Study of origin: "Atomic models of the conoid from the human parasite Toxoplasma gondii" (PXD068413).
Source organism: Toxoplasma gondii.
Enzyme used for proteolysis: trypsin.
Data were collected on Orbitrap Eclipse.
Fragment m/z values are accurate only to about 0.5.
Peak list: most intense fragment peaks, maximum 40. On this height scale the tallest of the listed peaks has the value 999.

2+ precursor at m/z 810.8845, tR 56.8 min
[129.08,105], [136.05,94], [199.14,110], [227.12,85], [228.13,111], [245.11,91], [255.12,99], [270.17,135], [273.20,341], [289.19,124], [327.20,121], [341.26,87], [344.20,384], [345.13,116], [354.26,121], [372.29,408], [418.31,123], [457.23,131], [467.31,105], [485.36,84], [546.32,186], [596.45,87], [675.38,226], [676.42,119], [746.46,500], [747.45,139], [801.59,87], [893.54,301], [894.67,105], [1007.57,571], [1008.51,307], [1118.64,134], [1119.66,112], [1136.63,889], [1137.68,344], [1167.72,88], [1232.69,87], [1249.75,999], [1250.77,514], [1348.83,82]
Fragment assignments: {"y2": 289.19, "y3": 418.31, "y4": 546.32, "y5": 675.38, "y6": 746.46, "y7": 893.54, "y8": 1007.57, "y9": 1136.63, "y10": 1249.75, "y11": 1348.83, "b4": 273.20, "b5": 372.29, "b6": 485.36, "y9-H2O": 1118.64, "y10-NH3": 1232.69, "b3-NH3": 199.14, "b4-H2O": 255.12, "b5-H2O": 354.26, "b6-H2O": 467.31, "b7-H2O": 596.45, "a5": 344.20, "y5+i": 676.42, "y6+i": 747.45, "y7+i": 894.67, "y8+i": 1008.51, "y9-H2O+i": 1119.66, "y9+i": 1137.68, "y10+i": 1250.77}
Best match: SGAGVLENFAEQENR (99%)
Precursor error: +0.3 ppm
Bond coverage: 10 of 14
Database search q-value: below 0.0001
Protein: Uncharacterized protein (TGME49_278450, S8EWC4)
Position in protein: 374-388
Organism: Toxoplasma gondii
Precursor neutral mass: 1619.754 Da